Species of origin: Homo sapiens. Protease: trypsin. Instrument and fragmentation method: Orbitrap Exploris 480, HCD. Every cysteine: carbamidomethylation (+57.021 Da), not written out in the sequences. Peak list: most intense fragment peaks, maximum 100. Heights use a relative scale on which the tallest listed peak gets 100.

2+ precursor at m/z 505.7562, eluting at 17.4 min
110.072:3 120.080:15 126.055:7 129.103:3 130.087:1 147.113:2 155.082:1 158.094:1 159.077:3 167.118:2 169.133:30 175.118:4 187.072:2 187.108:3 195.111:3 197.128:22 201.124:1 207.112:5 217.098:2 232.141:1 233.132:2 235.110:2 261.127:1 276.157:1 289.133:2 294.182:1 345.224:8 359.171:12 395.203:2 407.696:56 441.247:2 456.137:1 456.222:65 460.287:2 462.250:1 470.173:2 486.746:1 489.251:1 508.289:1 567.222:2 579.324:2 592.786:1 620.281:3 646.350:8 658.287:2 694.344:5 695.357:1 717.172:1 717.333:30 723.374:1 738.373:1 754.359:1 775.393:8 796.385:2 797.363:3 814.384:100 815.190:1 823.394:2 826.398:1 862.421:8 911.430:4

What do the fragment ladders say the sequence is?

Precursor: m/z 505.7562; charge: 2+; neutral mass: 1009.498 Da.

Here is the y series, read from the C-terminus and starting from water plus a proton (19.018):
y1 175.118: +156.100 = R
y2 232.141: +57.023 = G
y3 345.224: +113.083 = L/I
y5 620.281: +275.057 = perhaps C(+57.02) + D (order unknown)
y6 717.333: +97.052 = P
y7 814.384: +97.051 = P
y8 911.430: +97.046 = P
What remains between the final y ion and the whole peptide (MH+)? 99.08 = V

b fragments, read from the N-terminus, starting with one proton (1.007):
b2 197.128: +196.121 = perhaps P + V (order unknown)
b3 294.182: +97.054 = P

Partial sequence: VPPP<275.057>LGR. Each L may be isoleucine.

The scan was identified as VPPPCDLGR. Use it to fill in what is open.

275.057 = C[Carbamidomethyl]D (calculated 275.058)
The whole peptide comes to 1009.502 Da, against 1009.498 measured.

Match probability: 0.99
Fragment annotation: 175.118 y1; 232.141 y2; 345.224 y3; 620.281 y5; 717.333 y6; 359.171 y6++; 814.384 y7; 407.696 y7++; 911.430 y8; 456.222 y8++; 197.128 b2; 294.182 b3; 158.094 y1-NH3; 797.363 y7-NH3; 169.133 a2; 167.118 int. PP-CO; 195.111 int. PP; 470.173 int. PPCD; 567.222 int. PPPCD
Likely also present: DAEDAIYGR (2+, m/z 505.23): 187.072 b2; 395.203 y3; 508.289 y4; 579.324 y5; 823.394 y7